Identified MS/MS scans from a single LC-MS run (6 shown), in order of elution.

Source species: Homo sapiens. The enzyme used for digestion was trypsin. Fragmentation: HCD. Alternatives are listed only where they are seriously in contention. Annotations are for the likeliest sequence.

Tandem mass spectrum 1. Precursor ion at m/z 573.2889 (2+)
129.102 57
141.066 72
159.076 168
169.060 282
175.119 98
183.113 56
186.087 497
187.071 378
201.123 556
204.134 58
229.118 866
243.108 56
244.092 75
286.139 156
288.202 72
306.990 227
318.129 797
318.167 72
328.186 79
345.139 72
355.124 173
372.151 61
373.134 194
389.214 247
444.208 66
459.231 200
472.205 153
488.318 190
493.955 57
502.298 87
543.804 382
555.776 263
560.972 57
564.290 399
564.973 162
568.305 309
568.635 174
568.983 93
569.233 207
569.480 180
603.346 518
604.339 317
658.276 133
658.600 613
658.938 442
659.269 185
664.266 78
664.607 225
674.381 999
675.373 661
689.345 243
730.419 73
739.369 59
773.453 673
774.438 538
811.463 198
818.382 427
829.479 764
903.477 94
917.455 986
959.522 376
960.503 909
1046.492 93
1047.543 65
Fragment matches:
  129.102 y1-H2O
  159.076 a2
  169.060 b2-H2O
  187.071 b2
  204.134 y2
  243.108 int. ANG
  244.092 b3
  286.139 int. GEV
  345.139 a4
  355.124 b4-H2O
  373.134 b4
  389.214 y4
  444.208 a5
  472.205 b5
  502.298 y5
  564.290 prec-H2O 2+
  603.346 y6
  674.381 y7
  739.369 b8-H2O
  773.453 y8
  959.522 y10
First choice: GQ[Deamidated]GEVATIANGK
Probability correct: 90%
Formula: C47H80N14O19 | Theoretical neutral mass: 1144.5724 Da | Error: -8.0 ppm | Observed mass: 1144.563 Da

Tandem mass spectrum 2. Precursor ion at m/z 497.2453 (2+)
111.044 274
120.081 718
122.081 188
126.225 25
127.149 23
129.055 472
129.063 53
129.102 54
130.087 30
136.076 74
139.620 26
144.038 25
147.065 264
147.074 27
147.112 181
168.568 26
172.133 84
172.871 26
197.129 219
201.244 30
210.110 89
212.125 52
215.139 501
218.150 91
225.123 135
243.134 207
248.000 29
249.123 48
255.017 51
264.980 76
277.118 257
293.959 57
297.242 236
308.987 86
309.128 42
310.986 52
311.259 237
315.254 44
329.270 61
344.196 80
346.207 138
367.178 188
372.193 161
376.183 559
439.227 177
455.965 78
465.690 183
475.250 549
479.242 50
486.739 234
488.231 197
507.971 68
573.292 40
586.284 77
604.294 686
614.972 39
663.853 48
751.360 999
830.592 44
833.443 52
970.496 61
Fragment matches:
  120.081 immonium F
  129.102 y1-H2O
  130.087 y1-NH3
  147.112 y1
  215.139 a2
  218.150 y2
  225.123 b2-H2O
  243.134 b2
  249.123 int. FE-CO
  277.118 int. FE
  346.207 y3
  367.178 y6-H2O 2+
  372.193 b3-H2O
  376.183 y6 2+
  475.250 y4
  586.284 y5-H2O
  604.294 y5
  751.360 y6
First choice: Q[Deamidated]LFEEQAK
Probability correct: 99%
Formula: C44H68N10O16 | Theoretical neutral mass: 992.4815 Da | Error: -5.5 ppm | Observed mass: 992.476 Da

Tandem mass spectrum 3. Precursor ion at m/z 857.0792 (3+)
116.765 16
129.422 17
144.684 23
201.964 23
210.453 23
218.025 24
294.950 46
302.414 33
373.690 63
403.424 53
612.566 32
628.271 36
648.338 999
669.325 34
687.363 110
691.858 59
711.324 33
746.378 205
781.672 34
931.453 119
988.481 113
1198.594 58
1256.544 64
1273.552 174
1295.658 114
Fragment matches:
  373.690 y7 2+
  648.338 y13 2+
  669.325 b7-H2O
  691.858 y14 2+
  746.378 y7
  931.453 y9
  988.481 y10
  1198.594 y12
  1256.544 b12-NH3
  1273.552 b12
  1295.658 y13
First choice: EASLGTQEQNQSPPLGNAPQASTSR picked at isotope +1
Probability correct: 90%
Formula: C104H170N34O42 | Theoretical neutral mass: 2567.2212 Da | Observed mass: 2568.216 Da (M+1 peak)

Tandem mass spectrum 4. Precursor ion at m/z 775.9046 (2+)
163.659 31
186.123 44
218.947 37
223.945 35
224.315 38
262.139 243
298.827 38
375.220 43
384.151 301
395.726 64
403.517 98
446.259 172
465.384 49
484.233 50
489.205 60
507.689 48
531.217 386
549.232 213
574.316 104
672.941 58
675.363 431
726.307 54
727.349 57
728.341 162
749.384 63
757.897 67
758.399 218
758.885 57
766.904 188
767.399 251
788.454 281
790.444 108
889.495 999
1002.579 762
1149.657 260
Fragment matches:
  262.139 y2
  375.220 y3
  384.151 b4-H2O
  446.259 y4
  531.217 b5-H2O
  549.232 b5
  574.316 y5
  675.363 y6
  766.904 prec-H2O 2+
  767.399 prec-NH3 2+
  788.454 y7
  889.495 y8
  1002.579 y9
  1149.657 y10
First choice: [Acetyl]-STGNFLTLTQAIDK
Probability correct: 99%
Formula: C68H111N17O24 | Theoretical neutral mass: 1549.7988 Da | Error: -2.7 ppm | Observed mass: 1549.795 Da

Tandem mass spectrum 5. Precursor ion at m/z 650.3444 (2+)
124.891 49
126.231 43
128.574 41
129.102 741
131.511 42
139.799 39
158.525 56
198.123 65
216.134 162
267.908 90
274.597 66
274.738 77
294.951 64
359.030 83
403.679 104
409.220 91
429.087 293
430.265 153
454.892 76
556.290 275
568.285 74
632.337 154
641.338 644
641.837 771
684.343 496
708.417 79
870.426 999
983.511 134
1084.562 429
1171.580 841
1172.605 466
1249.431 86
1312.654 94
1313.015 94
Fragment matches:
  198.123 b2-H2O
  216.134 b2
  409.220 y3
  430.265 b4
  556.290 y4
  641.338 prec-H2O 2+
  641.837 prec-NH3 2+
  684.343 y5
  870.426 y6
  983.511 y7
  1084.562 y8
  1171.580 y9
First choice: KSTIWQFFSR
Probability correct: 99%
Formula: C62H90N16O15 | Theoretical neutral mass: 1298.6772 Da | Error: -2.2 ppm | Observed mass: 1298.674 Da

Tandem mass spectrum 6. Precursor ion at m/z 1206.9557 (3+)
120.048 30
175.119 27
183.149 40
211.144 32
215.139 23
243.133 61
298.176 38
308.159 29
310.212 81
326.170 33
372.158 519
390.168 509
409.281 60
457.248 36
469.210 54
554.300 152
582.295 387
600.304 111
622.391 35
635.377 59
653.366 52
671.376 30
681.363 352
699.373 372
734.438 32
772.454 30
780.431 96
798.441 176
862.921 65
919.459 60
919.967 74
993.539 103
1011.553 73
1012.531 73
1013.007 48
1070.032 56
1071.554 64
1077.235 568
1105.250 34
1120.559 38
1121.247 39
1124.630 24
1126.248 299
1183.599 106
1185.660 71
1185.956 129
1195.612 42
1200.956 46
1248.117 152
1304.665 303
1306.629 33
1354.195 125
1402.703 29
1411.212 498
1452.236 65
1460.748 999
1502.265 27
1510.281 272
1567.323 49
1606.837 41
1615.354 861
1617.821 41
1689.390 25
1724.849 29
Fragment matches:
  175.119 y1
  183.149 int. PL-CO
  211.144 int. PL
  215.139 a2
  243.133 b2
  310.212 int. PLV
  326.170 b3-CH4SO
  372.158 b3-H2O
  390.168 b3
  409.281 int. PLVV
  457.248 int. M[Oxidation]PLV
  469.210 b4-H2O
  582.295 b5-H2O
  600.304 b5
  622.391 int. PLVVNV
  635.377 b6-CH4SO
  671.376 a6
  681.363 b6-H2O
  699.373 b6
  734.438 b7-CH4SO
  772.454 y6
  780.431 b7-H2O
  798.441 b7
  862.921 y14 2+
  919.459 y15 2+
  919.967 y15 2+ 13C
  993.539 b9-H2O
  1011.553 b9
  1070.032 y18 2+
  1077.235 y28 3+
  1124.630 b10
  1126.248 y29 3+
  1183.599 y20 2+
  1200.956 prec-H2O 3+
  1248.117 y21 2+
  1304.665 y22 2+
  1354.195 y23 2+
  1402.703 y24-NH3 2+
  1411.212 y24 2+
  1452.236 y25-NH3 2+
  1460.748 y25 2+
  1510.281 y26 2+
  1606.837 y28-NH3 2+
  1615.354 y28 2+
  1724.849 y14
First choice: ELM[Oxidation]PLVVNVLENLDSVLSENQEHEVELELLR
Probability correct: 99%
Formula: C157H260N40O55S | Theoretical neutral mass: 3617.8498 Da | Error: -1.3 ppm | Observed mass: 3617.845 Da